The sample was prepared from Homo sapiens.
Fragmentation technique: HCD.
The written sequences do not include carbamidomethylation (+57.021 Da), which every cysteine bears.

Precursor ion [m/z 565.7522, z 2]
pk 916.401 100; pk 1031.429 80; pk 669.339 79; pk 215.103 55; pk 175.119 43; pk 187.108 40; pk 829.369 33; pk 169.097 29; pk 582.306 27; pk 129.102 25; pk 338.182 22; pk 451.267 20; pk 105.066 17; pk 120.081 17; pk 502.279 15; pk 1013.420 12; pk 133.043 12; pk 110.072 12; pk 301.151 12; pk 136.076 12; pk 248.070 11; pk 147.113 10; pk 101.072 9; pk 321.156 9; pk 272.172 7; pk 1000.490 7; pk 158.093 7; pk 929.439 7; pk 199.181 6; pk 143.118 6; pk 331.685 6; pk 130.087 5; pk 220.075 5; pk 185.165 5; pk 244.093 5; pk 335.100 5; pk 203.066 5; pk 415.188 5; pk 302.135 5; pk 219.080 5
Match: VDSCSMLYR, probability 99%
Modifications: only the fixed ones | Elemental formula: C46H75N13O16S2 | Error: +0.2 ppm | Intensity explained: 75% | Bond coverage: 8 of 8 | From protein: Tetratricopeptide repeat protein 38 (TTC38, Q5R3I4) | Protein's organism: Homo sapiens | Precursor neutral mass: 1129.490 Da | Order not fixed by the main ion series: none
Assignments: y7 at 916.40; y8 at 1031.43; y5 at 669.34; b2 at 215.10; y1 at 175.12; a2 at 187.11; y6 at 829.37; y4 at 582.31; y2 at 338.18; y3 at 451.27; y8-H2O at 1013.42; imm. C(cam) at 133.04; imm. Y at 136.08; int. SC at 248.07; y2-NH3 at 321.16; y1-NH3 at 158.09; int. SC-CO at 220.08; int. SCS at 335.10; int. DS at 203.07; y6^2 at 415.19; b3 at 302.14; int. SM at 219.08